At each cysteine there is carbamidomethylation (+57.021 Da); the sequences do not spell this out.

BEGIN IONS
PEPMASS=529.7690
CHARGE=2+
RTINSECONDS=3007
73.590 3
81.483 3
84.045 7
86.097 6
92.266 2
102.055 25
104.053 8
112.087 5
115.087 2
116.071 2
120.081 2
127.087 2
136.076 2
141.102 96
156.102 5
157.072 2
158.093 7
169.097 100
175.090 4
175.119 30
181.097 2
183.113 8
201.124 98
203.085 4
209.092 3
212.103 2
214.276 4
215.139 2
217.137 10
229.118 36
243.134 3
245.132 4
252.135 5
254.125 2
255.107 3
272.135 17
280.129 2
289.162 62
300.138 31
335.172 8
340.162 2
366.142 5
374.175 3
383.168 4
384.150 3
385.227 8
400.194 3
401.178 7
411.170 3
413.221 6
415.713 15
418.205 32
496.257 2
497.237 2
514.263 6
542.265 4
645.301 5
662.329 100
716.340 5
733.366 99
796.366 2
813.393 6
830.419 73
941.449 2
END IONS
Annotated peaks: 175.119 = y_1 +R | 289.162 = y_2 +N | 418.205 = y_3 +E | 662.329 = y_5 +MI | 733.366 = y_6 +A | 830.419 = y_7 +P | 415.713 = y_7++ | 229.118 = b_2 +VE | 158.093 = y_1-NH3 | 272.135 = y_2-NH3 | 400.194 = y_3-H2O | 401.178 = y_3-NH3 | 514.263 = y_4-NH3 | 645.301 = y_5-NH3 | 716.340 = y_6-NH3 | 813.393 = y_7-NH3 | 941.449 = y_8-H2O | 201.124 = a_2 | 141.102 = int. PA-CO | 169.097 = int. PA | 175.090 = int. AM-CO | 203.085 = int. AM | 215.139 = int. IE-CO | 217.137 = int. MI-CO | 243.134 = int. IE | 245.132 = int. MI | 300.138 = int. PAM | 374.175 = int. MIE | 413.221 = int. PAMI | 542.265 = int. PAMIE | 84.045 = imm(E-H2O) | 86.097 = imm(L/I) | 102.055 = imm(E) | 104.053 = imm(M) | 112.087 = imm(R-NH3)
Suggested sequence: VEPAMIENR
Confidence: high
Elemental formula: C44H75N13O15S
Explained intensity: 91%
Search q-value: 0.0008
Source protein: Elongation factor P (efp, P64038)
Location: 60-68
Organism: Staphylococcus aureus
Precursor neutral mass: 1057.523 Da

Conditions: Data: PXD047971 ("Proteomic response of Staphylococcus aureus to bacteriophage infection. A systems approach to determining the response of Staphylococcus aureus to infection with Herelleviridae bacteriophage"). organism=Staphylococcus aureus. The study asks how a phage-resistant clinical Staphylococcus aureus strain of sequence type 239 responds to infection with a Herelleviridae phage. Exponential cultures were either infected with phage vB_SauM-515A1 at MOI 10 or left uninfected for 30 min, in three biological replicates, and analysed by proteomics alongside transcriptomics. Recorded for this sample: strain: SA191REV (sequence type 239); material: cells; medium: LB. The proteins were cleaved with trypsin. Source instrument: Q Exactive HF.